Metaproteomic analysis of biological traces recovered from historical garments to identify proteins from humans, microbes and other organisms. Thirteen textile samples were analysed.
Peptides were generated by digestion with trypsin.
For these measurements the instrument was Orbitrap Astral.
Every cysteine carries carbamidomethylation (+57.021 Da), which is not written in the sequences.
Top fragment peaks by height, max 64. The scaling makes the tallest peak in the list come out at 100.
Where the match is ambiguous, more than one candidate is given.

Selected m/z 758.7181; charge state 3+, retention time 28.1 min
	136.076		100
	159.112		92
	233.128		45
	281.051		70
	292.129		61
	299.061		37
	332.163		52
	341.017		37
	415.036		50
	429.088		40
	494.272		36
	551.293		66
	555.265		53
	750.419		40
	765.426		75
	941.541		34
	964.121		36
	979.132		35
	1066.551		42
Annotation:
* 136.076 = Y immonium
* 765.426 = y7
* 551.293 = y5
* 292.129 = b2
* 555.265 = b9²⁺
* 1066.551 = y10
* 494.272 = y4
Assignment: YQSPKDNLYVTEATIGATFR [0.90]
Bonds covered: 6 of 19
Precursor neutral mass: 2273.132 Da
Residues whose order the peaks leave open: Y1-Q2, S3-Y9, T11-A13, T14-I15, A17-R20